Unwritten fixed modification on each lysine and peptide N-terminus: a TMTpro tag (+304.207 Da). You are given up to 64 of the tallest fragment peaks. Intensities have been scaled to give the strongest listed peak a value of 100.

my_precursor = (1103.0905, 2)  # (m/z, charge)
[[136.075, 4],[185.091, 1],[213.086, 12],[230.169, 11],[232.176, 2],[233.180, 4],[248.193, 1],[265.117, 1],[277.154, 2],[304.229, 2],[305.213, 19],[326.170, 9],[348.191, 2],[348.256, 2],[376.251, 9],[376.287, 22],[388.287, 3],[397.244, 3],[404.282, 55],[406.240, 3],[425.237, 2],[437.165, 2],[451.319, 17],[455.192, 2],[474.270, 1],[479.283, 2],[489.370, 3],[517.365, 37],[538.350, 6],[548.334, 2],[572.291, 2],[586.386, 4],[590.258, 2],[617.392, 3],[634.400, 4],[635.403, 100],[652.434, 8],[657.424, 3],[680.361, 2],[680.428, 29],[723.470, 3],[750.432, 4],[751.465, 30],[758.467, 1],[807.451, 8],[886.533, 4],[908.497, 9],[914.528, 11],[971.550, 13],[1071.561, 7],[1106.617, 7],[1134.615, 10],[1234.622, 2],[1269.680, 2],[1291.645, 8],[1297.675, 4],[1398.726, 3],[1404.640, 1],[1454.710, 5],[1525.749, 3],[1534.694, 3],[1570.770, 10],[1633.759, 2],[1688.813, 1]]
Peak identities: 451.319 (y1 +K), 538.350 (y2 +S), 635.403 (y3 +P), 750.432 (y4 +D), 807.451 (y5 +G), 908.497 (y6 +T), 1071.561 (y7 +Y), 1234.622 (y8 +Y), 1291.645 (y9 +G), 1454.710 (y10 +Y), 1525.749 (y11 +A), 1688.813 (y12 +Y), 404.282 (b1 +V), 517.365 (b2 +L), 680.428 (b3 +Y), 751.465 (b4 +A), 914.528 (b5 +Y), 971.550 (b6 +G), 1134.615 (b7 +Y), 1297.675 (b8 +Y), 1398.726 (b9 +T), 1570.770 (b11 +GD), 617.392 (y3-H2O), 376.287 (a1), 489.370 (a2), 652.434 (a3), 723.470 (a4), 886.533 (a5), 1106.617 (a7), 1269.680 (a8), 185.091 (PS internal), 213.086 (DP internal), 265.117 (YT internal), 277.154 (LY internal), 348.191 (LYA internal), 437.165 (YTGD internal), 455.192 (YAYG internal), 136.075 (immonium Y), 305.213 (intact tag)
Rank 1: VLYAYGYYTGDPSK
Certainty: confident
Other contenders: nothing close
Chemical formula: C92[13C]14H155N17[15N]4O29
Explained intensity: 86%
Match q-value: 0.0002
From protein: Glutathione S-transferase 3, mitochondrial (Mgst3, Q9CPU4)
Residues: 98-111
Neutral mass: 2204.166 Da
Order not fixed by the main ion series: none

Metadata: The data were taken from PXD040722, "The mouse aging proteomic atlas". The analysed material came from Mus musculus. Recorded for this sample: strain: C57BL/6J; genotype: wild type; mixed in run: ages 6, 15, 24 and 30 months. The digestion used trypsin. Acquisition was done on Orbitrap Fusion Lumos.